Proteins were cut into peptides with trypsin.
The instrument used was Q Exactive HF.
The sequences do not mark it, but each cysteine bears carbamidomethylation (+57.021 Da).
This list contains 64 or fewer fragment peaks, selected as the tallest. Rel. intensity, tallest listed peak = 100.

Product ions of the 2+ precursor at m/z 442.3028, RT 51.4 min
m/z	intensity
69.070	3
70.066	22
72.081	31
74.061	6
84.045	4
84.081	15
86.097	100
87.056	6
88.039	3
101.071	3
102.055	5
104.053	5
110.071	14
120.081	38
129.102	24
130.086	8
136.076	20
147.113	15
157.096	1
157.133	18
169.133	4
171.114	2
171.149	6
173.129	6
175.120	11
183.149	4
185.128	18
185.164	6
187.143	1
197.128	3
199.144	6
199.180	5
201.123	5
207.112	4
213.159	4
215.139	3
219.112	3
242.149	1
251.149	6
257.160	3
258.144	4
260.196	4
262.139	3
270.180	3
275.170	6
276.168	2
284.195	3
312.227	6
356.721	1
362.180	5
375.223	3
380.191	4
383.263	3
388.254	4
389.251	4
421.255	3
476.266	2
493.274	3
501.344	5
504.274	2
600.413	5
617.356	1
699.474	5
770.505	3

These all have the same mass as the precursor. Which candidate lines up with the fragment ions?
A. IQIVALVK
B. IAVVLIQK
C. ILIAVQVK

Choose B, IAVVLIQK.

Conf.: high, 99%
Fragment ions: 72.081 imm V, 84.045 imm Q-NH3, 84.081 imm K-NH3, 86.097 imm L/I, 101.071 imm Q, 129.102 y1-H2O+, 130.086 y1-NH3+, 147.113 y1+, 157.133 a2+, 171.114 int AV, 171.149 int VV-CO, 185.128 b2+, 185.164 int VL-CO, 199.144 int VV, 213.159 int VL, 242.149 int IQ, 257.160 y2-H2O+, 258.144 y2-NH3+, 270.180 int AVV, 275.170 y2+, 284.195 b3+, 312.227 int VVL, 383.263 b4+, 388.254 y3+, 501.344 y4+, 600.413 y5+, 699.474 y6+, 770.505 y7+